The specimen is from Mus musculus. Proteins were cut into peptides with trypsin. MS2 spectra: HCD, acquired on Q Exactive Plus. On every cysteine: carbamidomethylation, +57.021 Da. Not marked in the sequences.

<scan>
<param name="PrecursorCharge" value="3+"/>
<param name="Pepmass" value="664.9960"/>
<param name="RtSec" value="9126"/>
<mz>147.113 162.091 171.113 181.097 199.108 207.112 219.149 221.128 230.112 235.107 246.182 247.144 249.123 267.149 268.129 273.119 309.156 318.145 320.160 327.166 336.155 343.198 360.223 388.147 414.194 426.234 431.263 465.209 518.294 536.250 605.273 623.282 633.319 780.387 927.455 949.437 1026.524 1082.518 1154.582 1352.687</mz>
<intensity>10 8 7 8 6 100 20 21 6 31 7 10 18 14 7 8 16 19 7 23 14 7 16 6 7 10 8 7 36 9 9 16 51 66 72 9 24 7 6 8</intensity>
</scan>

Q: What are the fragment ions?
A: 147.113 (y1) | 246.182 (y2) | 360.223 (y3) | 431.263 (y4) | 518.294 (y5) | 633.319 (y6) | 780.387 (y7) | 927.455 (y8) | 1026.524 (y9) | 1154.582 (y10) | 1352.687 (y12) | 235.107 (b2) | 336.155 (b3) | 343.198 (y3-NH3) | 318.145 (b3-H2O) | 465.209 (b4-H2O) | 536.250 (b5-H2O) | 623.282 (b6-H2O) | 949.437 (b9-H2O) | 207.112 (a2) | 171.113 (internal PT-CO) | 181.097 (internal PT-H2O) | 199.108 (internal PT) | 219.149 (internal VF-CO) | 221.128 (internal FT-CO) | 230.112 (internal TQ) | 247.144 (internal VF) | 249.123 (internal FT) | 273.119 (internal SAN) | 309.156 (internal PTQ-H2O) | 320.160 (internal TFA) | 327.166 (internal PTQ) | 388.147 (internal DSAN) | 426.234 (internal PTQV)

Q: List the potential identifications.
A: SFTFASPTQVFFDSANVK
How sure: almost certain, 99%
Next best: none in contention

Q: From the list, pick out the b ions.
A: b2 and b3.

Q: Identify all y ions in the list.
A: y1, y2, y3, y4, y5, y6, y7, y8, y9, y10 and y12.

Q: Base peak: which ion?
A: m/z 207.112, ion a2, the first 2 residues (SF), charge 1+, minus CO.